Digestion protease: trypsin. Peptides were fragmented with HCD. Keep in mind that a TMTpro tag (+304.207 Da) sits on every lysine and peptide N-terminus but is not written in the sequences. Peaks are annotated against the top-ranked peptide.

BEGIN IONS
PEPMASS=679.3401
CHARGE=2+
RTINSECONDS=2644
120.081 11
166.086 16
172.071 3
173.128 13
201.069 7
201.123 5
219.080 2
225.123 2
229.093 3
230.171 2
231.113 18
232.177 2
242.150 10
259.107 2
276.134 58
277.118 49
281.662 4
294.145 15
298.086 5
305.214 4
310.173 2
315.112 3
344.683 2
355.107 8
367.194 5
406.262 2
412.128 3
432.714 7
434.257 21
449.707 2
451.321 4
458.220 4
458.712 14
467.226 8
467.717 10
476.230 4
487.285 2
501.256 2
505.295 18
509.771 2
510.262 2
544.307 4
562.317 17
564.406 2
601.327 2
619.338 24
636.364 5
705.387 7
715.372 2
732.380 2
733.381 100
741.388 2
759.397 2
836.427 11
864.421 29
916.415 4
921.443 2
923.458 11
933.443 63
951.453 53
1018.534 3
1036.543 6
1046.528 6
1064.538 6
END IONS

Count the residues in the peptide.
10 residues in total.

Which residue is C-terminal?
Residue: phenylalanine (F).

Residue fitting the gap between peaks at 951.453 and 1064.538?
The separation is 113.085, consistent with leucine or isoleucine (L/I) at residue mass 113.084.

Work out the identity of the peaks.
120.08: F immonium; 166.09: y1; 172.07: int GN; 173.13: int SI-CO; 201.07: int MS-H2O; 201.12: int SI; 219.08: int MS; 229.09: int GGN; 242.15: int IQ; 276.13: y2-H2O; 277.12: y2-NH3; 294.15: y2; 305.21: tag ion; 406.26: a1; 434.26: b1; 487.29: b2-H2O; 505.30: b2; 544.31: b3-H2O; 562.32: b3; 601.33: b4-H2O; 619.34: b4; 705.39: a5; 715.37: b5-H2O; 733.38: b5; 836.43: a6; 864.42: b6; 923.46: a7; 933.44: b7-H2O; 951.45: b7; 1036.54: a8; 1046.53: b8-H2O; 1064.54: b8

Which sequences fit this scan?
EAGGNMSIQF [99%]

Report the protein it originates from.
Propionyl-CoA carboxylase alpha chain, mitochondrial (Pcca, Q91ZA3), residues 616 to 625.

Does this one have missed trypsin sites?
None.

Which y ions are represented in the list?
y1 and y2.

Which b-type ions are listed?
b1, b2, b3, b4, b5, b6, b7 and b8.